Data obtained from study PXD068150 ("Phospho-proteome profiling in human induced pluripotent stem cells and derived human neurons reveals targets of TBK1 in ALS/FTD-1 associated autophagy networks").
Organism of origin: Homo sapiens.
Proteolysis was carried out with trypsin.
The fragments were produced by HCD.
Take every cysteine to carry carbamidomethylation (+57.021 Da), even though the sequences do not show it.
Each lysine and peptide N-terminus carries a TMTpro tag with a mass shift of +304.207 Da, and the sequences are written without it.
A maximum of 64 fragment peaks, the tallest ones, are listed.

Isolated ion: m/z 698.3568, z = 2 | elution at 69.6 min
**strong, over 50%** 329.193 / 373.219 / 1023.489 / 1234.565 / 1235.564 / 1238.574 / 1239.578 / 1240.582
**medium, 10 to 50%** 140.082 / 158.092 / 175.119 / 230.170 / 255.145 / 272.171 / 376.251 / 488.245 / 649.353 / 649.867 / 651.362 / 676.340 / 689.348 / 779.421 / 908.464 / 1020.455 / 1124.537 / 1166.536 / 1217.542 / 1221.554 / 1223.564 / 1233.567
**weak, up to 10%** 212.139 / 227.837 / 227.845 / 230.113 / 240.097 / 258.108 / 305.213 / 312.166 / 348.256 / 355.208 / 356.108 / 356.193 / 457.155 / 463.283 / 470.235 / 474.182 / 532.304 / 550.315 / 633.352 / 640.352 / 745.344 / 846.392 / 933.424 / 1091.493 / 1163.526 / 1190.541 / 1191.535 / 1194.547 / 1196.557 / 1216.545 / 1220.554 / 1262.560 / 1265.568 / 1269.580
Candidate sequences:
- ASSTQEDTPR (99%)
PTMs: only the fixed ones | Precursor error: +2.0 ppm | Intensity explained: 43% | Backbone bonds with an ion: 9 of 9 | Protein match: TRIO and F-actin-binding protein (TRIOBP, Q9H2D6) | Organism: Homo sapiens | Order not shown by the fragments: none
Ions assigned:
- y1-NH3, 158.092
- y1, 175.119
- int TQ, 230.113
- int QE-H2O, 240.097
- y2-NH3, 255.145
- int QE, 258.108
- y2, 272.171
- whole tag, 305.213
- a1, 348.256
- y3-H2O, 355.208
- y3-NH3, 356.193
- y3, 373.219
- b1, 376.251
- b2, 463.283
- y4-H2O, 470.235
- int TQED, 474.182
- y4, 488.245
- b3-H2O, 532.304
- b3, 550.315
- b4-H2O, 633.352
- b4, 651.362
- prec-H2O++, 689.348
- y6, 745.344
- b5, 779.421
- y7, 846.392
- b6, 908.464
- y8, 933.424
- y9, 1020.455
- b7, 1023.489
- b8, 1124.537